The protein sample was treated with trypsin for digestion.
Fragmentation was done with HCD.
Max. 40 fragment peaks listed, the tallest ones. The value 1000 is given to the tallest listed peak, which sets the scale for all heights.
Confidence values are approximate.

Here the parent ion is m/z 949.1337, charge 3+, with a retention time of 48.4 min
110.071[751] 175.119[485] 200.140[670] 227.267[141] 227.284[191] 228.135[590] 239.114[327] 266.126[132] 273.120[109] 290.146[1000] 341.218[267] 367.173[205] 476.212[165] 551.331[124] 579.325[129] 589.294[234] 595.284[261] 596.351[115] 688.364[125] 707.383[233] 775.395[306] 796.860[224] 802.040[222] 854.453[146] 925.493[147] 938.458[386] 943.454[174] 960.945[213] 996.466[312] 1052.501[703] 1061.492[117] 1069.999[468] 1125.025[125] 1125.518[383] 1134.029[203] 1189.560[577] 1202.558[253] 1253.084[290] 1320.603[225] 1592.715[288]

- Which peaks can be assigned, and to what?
  175.119 [y1 +R]; 290.146 [y2 +D]; 476.212 [y4 +AD]; 589.294 [y5 +L]; 688.364 [y6 +V]; 775.395 [y7 +S]; 938.458 [y8 +Y]; 1052.501 [y9 +N]; 1189.560 [y10 +H]; 595.284 [y10(2+)]; 1320.603 [y11 +M]; 1592.715 [y14 +GNT]; 796.860 [y14(2+)]; 960.945 [y18(2+)]; 996.466 [y19(2+) +A]; 1069.999 [y20(2+) +F]; 1134.029 [y21(2+) +Q]; 1202.558 [y22(2+) +H]; 1253.084 [y23(2+) +T]; 228.135 [b2 +NL]; 341.218 [b3 +I]; 579.325 [b5 +TH]; 707.383 [b6 +Q]; 854.453 [b7 +F]; 925.493 [b8 +A]; 273.120 [y2-NH3]; 1061.492 [y20-NH3(2+)]; 1125.025 [y21-H2O(2+)]; 1125.518 [y21-NH3(2+)]; 200.140 [a2]; 551.331 [a5]; 943.454 [parent-NH3(3+)]; 239.114 [int. TH]; 266.126 [int. HQ]; 367.173 [int. THQ]; 110.071 [imm H]

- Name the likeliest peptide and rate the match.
  NLITHQFAGGTIGNTMHNYSVLADDR
Probability: 0.99

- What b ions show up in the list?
  b2, b3, b5, b6, b7 and b8.